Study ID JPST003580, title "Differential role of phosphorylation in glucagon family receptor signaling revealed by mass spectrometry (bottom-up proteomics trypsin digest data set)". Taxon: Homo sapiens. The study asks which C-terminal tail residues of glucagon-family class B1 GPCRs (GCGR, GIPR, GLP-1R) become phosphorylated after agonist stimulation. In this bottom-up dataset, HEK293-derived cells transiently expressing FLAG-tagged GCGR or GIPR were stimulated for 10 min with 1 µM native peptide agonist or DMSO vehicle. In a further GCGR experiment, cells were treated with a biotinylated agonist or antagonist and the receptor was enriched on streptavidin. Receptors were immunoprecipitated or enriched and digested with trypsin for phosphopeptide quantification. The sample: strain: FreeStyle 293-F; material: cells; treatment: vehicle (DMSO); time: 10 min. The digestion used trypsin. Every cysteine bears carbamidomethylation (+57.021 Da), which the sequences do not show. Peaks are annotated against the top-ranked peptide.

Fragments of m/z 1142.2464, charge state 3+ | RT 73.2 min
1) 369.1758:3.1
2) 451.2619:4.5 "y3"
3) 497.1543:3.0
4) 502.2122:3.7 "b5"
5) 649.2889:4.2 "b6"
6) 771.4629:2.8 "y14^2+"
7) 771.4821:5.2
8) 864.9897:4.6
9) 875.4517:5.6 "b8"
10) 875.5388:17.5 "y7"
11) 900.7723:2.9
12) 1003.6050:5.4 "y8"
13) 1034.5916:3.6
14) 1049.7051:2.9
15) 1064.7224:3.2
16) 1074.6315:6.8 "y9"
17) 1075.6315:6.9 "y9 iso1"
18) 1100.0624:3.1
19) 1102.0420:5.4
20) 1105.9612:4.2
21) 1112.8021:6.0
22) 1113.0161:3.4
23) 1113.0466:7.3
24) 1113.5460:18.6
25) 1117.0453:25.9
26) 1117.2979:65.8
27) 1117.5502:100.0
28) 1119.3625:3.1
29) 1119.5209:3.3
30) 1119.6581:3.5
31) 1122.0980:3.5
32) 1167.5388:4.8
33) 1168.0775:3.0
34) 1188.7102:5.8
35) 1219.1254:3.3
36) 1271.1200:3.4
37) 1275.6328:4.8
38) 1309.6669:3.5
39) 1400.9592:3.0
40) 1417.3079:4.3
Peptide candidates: {"EEGVSFLINTFEGGGCGQPSGILAQPTLLYLR as its M+1 isotope": "45%", "EEGVSFLINTFEGGGCGQ(deam)PSGILAQPTLLYLR": "20%", "EEGVSFLIN(deam)TFEGGGCGQPSGILAQPTLLYLR": "15%"}
Species: Homo sapiens